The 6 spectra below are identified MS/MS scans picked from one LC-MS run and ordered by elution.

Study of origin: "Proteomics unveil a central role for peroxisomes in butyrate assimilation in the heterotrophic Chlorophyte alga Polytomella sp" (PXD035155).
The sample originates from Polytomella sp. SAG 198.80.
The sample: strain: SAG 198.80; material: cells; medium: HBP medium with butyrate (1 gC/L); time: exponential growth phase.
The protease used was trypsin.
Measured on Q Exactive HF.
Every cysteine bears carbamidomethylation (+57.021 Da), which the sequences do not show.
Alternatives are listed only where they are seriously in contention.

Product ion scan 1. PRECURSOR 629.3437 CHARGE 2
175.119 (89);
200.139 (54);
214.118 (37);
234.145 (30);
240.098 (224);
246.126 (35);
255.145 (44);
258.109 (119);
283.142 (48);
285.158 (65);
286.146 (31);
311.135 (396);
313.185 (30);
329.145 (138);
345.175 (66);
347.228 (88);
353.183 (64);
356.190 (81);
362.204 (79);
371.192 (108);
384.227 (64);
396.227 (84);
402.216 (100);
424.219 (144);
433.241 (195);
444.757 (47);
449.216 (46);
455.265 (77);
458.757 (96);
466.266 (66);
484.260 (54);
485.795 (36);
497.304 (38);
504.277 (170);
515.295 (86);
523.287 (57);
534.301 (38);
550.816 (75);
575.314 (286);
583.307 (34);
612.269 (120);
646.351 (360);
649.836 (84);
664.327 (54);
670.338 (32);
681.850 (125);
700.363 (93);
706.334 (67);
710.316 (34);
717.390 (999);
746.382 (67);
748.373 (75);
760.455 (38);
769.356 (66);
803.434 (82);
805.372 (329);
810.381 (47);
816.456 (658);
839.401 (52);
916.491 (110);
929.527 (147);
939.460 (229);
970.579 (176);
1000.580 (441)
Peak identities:
- 234.145: y2
- 362.204: y3
- 433.241: y4
- 504.277: y5
- 575.314: y6
- 646.351: y7
- 717.390: y8
- 816.456: y9
- 1000.580: y11
- 258.109: b2
- 329.145: b3
- 345.175: y3-17
- 700.363: y8-17
- 240.098: b2-18
- 311.135: b3-18
- 424.219: b4-18
- 523.287: b5-18
- 214.118: internal AAA
- 285.158: internal AAAA
- 313.185: internal QAL
Suggested sequence: EQALVAAAAAQSK (secure, 99%)
Modified residues: none
Chemical formula: C53H92N16O19
Precursor error: +0.3 ppm
Backbone bonds with an ion: 10 of 12
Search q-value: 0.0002
Residues whose order the peaks leave open: E1-Q2, S12-K13

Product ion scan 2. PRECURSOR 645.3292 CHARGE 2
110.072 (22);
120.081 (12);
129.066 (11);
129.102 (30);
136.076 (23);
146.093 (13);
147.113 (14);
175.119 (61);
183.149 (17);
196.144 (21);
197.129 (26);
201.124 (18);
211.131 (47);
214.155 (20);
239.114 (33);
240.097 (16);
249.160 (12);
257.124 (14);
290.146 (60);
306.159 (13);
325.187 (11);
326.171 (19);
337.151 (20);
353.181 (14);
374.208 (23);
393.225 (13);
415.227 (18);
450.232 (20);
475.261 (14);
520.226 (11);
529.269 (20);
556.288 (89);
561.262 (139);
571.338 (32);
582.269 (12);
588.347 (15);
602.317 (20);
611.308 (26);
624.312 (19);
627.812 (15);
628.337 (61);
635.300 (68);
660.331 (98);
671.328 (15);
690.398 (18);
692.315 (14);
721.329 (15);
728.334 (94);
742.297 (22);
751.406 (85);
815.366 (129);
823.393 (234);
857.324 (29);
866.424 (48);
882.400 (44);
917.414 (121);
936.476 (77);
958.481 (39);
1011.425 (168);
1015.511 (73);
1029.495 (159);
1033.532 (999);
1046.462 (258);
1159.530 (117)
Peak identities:
- 175.119: y1
- 290.146: y2
- 561.262: y5
- 660.331: y6
- 823.393: y7
- 936.476: y8
- 1033.532: y9
- 257.124: b2
- 1015.511: y9-18
- 239.114: b2-18
- 240.097: b2-17
- 337.151: b3-17
- 450.232: b4-17
- 374.208: internal PLY
- 136.076: immonium Y
Suggested sequence: QQPLYVGVDDR (secure, 99%)
Modified residues: none
Chemical formula: C56H88N16O19
Precursor error: +2.1 ppm
Backbone bonds with an ion: 7 of 10
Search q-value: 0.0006
Residues whose order the peaks leave open: G7-D9
Probable co-eluting peptide: QLETSGDYAFR [z=2] - y3 393.225, y4 556.288, y6 728.334, y7 815.366

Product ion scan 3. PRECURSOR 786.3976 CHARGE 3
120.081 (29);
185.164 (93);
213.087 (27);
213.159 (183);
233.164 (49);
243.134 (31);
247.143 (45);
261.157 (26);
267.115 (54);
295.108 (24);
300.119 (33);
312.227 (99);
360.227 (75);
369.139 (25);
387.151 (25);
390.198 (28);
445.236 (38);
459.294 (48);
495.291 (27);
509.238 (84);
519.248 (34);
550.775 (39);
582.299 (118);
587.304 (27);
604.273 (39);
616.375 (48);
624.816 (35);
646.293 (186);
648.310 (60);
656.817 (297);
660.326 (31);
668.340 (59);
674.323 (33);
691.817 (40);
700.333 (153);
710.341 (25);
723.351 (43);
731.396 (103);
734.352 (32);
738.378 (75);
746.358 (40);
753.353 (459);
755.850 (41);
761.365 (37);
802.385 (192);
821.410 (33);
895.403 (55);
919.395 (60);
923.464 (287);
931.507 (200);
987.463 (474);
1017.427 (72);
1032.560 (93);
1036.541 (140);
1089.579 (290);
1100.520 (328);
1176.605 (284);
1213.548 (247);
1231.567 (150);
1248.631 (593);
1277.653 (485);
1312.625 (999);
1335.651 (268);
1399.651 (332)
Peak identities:
- 509.238: y5
- 646.293: y6
- 802.385: y8
- 987.463: y10
- 550.775: y11^2+
- 1312.625: y13
- 656.817: y13^2+
- 1399.651: y14
- 700.333: y14^2+
- 213.159: b2
- 312.227: b3
- 459.294: b4
- 445.236: y5-64
- 582.299: y6-64
- 923.464: y10-64
- 1248.631: y13-64
- 624.816: y13-64^2+
- 648.310: y13-17^2+
- 1335.651: y14-64
- 691.817: y14-17^2+
- 755.850: y15-17^2+
- 185.164: a2
- 300.119: internal SPD
- 360.227: internal LVF
- 369.139: internal EEQ-18
- 387.151: internal EEQ
- 390.198: internal FIE
- 120.081: immonium F
Suggested sequence: VLVFIEEQSPDIGQGVHGM(+15.99)GTK (probable, 90%)
Modified residues: oxidation on M19
Chemical formula: C103H165N27O34S
Precursor error: -1.0 ppm
Backbone bonds with an ion: 10 of 21
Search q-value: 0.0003
Residues whose order the peaks leave open: V1-L2, I5-Q8, P10-D11, G13-Q14, G15-V16, G18-K22

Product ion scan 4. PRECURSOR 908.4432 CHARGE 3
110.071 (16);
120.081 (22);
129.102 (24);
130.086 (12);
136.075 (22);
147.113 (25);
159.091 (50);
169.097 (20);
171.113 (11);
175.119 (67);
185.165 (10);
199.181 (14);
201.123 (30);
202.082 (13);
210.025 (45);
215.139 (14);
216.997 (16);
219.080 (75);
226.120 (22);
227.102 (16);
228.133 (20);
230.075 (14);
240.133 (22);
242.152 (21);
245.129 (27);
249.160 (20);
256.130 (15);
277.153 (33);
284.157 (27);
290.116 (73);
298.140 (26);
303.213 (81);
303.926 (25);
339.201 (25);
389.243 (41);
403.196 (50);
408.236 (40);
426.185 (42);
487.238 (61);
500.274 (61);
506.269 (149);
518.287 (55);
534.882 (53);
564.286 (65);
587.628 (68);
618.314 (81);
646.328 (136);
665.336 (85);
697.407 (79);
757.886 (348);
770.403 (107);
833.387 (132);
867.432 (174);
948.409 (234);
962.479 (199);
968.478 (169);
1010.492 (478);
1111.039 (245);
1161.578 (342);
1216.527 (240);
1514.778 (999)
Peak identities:
- 175.119: y1
- 303.213: y2
- 618.314: y5
- 1514.778: y13
- 757.886: y13^2+
- 1010.492: y18^2+
- 219.080: b2
- 290.116: b3
- 403.196: b4
- 226.120: b3-64
- 339.201: b4-64
- 298.140: internal PEA
- 120.081: immonium F
Suggested sequence: M(+15.99)AALTSLGDDAFPEALKTEQEADKR (probable, 90%)
Modified residues: oxidation on M1
Chemical formula: C115H187N31O43S
Precursor error: -1.5 ppm
Backbone bonds with an ion: 8 of 24
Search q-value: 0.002
Residues whose order the peaks leave open: M1-A2, T5-L7, G8-F12, P13-Q20, E21-D23

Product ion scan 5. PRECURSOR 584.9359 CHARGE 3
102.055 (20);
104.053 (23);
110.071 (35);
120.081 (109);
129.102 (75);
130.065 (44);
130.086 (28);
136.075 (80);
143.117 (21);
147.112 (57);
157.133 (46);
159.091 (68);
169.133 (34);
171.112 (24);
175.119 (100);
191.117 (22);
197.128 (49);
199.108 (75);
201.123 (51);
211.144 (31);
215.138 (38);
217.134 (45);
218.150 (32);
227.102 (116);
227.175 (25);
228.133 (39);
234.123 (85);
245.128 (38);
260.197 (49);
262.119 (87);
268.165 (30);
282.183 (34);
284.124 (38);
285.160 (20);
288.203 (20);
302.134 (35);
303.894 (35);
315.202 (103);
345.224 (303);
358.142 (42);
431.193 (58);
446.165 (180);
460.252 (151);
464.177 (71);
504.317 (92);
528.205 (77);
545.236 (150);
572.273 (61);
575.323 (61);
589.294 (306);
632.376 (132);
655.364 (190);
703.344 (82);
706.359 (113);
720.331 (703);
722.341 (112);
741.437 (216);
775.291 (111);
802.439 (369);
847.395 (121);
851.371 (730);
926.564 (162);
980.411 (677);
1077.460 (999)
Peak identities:
- 175.119: y1
- 288.203: y2
- 345.224: y3
- 460.252: y4
- 589.294: y5
- 720.331: y6
- 851.371: y7
- 980.411: y8
- 1077.460: y9
- 262.119: b2
- 464.177: b4
- 572.273: y5-17
- 446.165: b4-18
- 545.236: b5-18
- 234.123: a2
- 143.117: internal GI-28
- 171.112: internal GI
- 199.108: internal PE-28
- 211.144: internal IP
- 227.102: internal PE
- 284.124: internal DSV-18
- 302.134: internal DSV
- 358.142: internal PEM
- 102.055: immonium E
- 104.053: immonium M
- 120.081: immonium F
Suggested sequence: NFDSVIPEMMEDGIR (secure, 99%)
Modified residues: none
Chemical formula: C74H117N19O26S2
Precursor error: +0.0 ppm
Backbone bonds with an ion: 11 of 14
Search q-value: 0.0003
Residues whose order the peaks leave open: N1-F2, D3-S4, V5-I6

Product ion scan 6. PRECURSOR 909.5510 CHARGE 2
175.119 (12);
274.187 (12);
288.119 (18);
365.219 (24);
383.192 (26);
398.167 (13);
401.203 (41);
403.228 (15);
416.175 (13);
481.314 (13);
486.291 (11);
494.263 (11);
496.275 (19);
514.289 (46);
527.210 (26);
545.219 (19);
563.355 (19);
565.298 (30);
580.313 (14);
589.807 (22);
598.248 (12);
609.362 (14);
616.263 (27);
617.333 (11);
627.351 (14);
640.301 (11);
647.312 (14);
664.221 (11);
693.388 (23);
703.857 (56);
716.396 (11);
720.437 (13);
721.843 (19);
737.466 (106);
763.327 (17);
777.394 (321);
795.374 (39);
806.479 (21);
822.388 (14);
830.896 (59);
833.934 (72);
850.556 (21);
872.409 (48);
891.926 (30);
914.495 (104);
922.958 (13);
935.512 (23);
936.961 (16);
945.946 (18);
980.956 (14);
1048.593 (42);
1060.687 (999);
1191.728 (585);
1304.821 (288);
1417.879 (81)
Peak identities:
- 175.119: y1
- 737.466: y7
- 850.556: y8
- 1060.687: y10
- 1191.728: y11
- 1304.821: y12
- 288.119: b3
- 401.203: b4
- 514.289: b5
- 481.314: y4-17
- 720.437: y7-17
- 383.192: b4-18
- 496.275: b5-18
- 609.362: b6-18
- 486.291: a5
- 563.355: internal PIIPAA
Suggested sequence: ADTILIMPIIPAAPLLR (secure, 99%)
Modified residues: none
Chemical formula: C85H148N20O21S
Precursor error: +1.4 ppm
Backbone bonds with an ion: 8 of 16
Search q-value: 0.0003
Residues whose order the peaks leave open: A1-T3, P8-I9, P11-L16